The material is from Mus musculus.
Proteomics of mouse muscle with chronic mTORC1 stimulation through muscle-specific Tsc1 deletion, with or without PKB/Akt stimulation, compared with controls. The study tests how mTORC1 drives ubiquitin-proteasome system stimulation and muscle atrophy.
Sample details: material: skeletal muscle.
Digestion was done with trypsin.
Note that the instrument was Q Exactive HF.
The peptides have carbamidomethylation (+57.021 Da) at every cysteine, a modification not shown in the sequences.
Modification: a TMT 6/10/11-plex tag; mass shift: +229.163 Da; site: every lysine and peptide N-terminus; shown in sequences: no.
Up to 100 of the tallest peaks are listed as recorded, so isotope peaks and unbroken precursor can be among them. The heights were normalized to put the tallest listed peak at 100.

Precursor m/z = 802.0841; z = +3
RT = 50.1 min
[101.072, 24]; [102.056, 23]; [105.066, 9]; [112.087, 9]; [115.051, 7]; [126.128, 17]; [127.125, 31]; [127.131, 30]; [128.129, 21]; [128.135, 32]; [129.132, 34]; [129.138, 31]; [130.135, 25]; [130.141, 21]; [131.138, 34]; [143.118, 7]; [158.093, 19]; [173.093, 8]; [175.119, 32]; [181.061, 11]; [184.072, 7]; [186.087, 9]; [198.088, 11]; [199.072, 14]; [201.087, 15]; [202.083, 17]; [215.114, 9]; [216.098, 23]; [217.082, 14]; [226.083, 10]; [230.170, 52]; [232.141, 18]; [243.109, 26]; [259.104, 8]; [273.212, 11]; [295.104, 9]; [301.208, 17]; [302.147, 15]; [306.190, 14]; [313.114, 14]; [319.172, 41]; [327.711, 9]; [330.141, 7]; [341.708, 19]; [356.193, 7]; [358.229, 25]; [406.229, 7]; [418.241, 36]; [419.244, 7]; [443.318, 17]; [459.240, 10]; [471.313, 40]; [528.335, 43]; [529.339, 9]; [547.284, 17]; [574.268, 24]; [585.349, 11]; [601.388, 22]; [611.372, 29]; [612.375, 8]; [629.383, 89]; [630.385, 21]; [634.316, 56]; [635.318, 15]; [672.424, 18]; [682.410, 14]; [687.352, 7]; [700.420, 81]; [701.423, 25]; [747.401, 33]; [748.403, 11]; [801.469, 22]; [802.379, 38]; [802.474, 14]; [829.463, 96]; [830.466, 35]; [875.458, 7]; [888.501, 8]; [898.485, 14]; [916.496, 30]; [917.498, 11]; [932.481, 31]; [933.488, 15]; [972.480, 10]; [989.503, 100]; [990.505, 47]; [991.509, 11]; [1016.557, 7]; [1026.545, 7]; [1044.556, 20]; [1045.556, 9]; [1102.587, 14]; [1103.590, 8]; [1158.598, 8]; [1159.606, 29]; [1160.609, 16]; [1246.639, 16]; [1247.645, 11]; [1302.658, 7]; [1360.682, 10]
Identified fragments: {"175.119": "y1", "232.141": "y2", "319.172": "y3", "418.241": "y4", "547.284": "y5", "634.316": "y6", "747.401": "y7", "875.458": "y8", "932.481": "y9", "989.503": "y10", "1102.587": "y11", "1159.606": "y12", "1246.639": "y13", "1360.682": "y14", "301.208": "b1", "358.229": "b2", "471.313": "b3", "528.335": "b4", "629.383": "b5", "700.420": "b6", "829.463": "b7", "916.496": "b8", "1044.556": "b9", "1158.598": "b10", "1302.658": "b12", "158.093": "y1-NH3", "215.114": "y2-NH3", "302.147": "y3-NH3", "972.480": "y10-NH3", "611.372": "b5-H2O", "682.410": "b6-H2O", "898.485": "b8-H2O", "1026.545": "b9-H2O", "273.212": "a1", "443.318": "a3", "601.388": "a5", "672.424": "a6", "801.469": "a7", "888.501": "a8", "1016.557": "a9", "115.051": "int GG", "173.093": "int TA", "184.072": "int NS-H2O", "186.087": "int GQ", "198.088": "int SQ-H2O", "199.072": "int ES-H2O", "201.087": "int AE", "202.083": "int NS", "216.098": "int SQ", "217.082": "int ES", "243.109": "int QN", "259.104": "int NSG", "330.141": "int SQN", "356.193": "int LGGQ", "101.072": "immonium Q", "102.056": "immonium E", "112.087": "immonium R-NH3", "230.170": "tag ion", "126.128": "reporter", "127.125": "reporter", "127.131": "reporter", "128.129": "reporter", "128.135": "reporter", "129.132": "reporter", "129.138": "reporter", "130.135": "reporter", "130.141": "reporter", "131.138": "reporter", "419.244": "y4 M+1", "529.339": "b4 M+1", "612.375": "b5-H2O M+1", "630.385": "b5 M+1", "635.318": "y6 M+1", "701.423": "b6 M+1", "748.403": "y7 M+1", "802.474": "a7 M+1", "830.466": "b7 M+1", "917.498": "b8 M+1", "933.488": "y9 M+1", "990.505": "y10 M+1", "991.509": "y10 M+2", "1045.556": "b9 M+1", "1103.590": "y11 M+1", "1160.609": "y12 M+1", "1247.645": "y13 M+1"}
Top hit: AGLGTAESQNSGLGGQLSEVSGR
Probability correct: 99%
Molecular formula: C95[13C]4H167N30[15N]O38; Error: +4.6 ppm; Intensity explained: 91%; Bonds covered: 22 of 22; Source protein: Synaptopodin 2-like protein (Synpo2l, Q8BWB1); Stretches of unproven order: none